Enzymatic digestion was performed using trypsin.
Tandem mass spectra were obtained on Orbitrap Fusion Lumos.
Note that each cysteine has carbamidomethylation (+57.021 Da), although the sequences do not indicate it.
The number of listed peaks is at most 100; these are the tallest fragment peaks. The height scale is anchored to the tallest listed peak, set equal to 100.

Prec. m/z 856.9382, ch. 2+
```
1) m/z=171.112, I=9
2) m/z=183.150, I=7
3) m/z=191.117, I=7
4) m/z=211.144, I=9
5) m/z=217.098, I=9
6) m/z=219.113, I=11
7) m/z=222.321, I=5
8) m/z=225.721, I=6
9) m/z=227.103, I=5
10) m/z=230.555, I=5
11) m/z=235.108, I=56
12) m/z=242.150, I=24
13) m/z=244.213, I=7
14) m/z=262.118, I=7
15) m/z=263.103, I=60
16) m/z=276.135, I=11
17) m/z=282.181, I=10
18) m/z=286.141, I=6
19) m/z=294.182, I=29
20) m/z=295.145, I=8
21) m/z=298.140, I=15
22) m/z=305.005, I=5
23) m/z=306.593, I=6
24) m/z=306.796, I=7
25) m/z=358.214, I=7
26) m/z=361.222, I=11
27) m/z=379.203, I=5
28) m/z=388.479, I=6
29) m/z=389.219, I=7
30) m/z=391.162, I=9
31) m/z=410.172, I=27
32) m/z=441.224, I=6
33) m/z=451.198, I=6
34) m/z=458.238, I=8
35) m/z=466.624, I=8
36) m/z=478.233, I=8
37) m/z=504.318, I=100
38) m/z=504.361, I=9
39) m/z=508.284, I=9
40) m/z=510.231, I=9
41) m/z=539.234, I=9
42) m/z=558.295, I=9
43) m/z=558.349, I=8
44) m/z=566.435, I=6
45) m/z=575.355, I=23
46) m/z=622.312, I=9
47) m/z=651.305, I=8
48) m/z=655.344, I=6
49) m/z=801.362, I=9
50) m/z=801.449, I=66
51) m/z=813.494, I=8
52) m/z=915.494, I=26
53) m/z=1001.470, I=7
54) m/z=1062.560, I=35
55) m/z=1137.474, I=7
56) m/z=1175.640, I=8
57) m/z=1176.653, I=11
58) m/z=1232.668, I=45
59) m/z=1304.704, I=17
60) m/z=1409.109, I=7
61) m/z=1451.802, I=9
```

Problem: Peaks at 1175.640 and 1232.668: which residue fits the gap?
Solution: Observed 57.028, residue mass 57.021, matched to glycine (G).

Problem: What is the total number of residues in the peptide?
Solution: Residues: 15.

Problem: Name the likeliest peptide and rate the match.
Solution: {"DFFAGLFNPEAPIFK": "very high, 99%"}

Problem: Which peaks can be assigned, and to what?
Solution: 504.32 (y4); 801.45 (y7); 263.10 (b2); 235.11 (a2); 1232.67 (y11); 1062.56 (y9); 294.18 (y2); 410.17 (b3); 915.49 (y8); 242.15 (internal-AGL); 575.36 (y5); 298.14 (internal-PEA); 219.11 (internal-FA); 1176.65 (y10 M+1); 276.14 (internal-FAG); 282.18 (internal-API); 211.14 (internal-PI); 171.11 (internal-GL); 295.15 (internal-FF); 1175.64 (y10); 389.22 (internal-FAGL); 191.12 (internal-FA-CO); 262.12 (internal-FN); 358.21 (internal-PIF); 183.15 (internal-PI-CO); 655.34 (internal-PEAPIF); 227.10 (internal-PE)

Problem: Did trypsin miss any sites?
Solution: None were missed.

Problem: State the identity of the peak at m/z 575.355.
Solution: Peak m/z 575.355 -> y5: the last 5 residues (APIFK), charge 1+.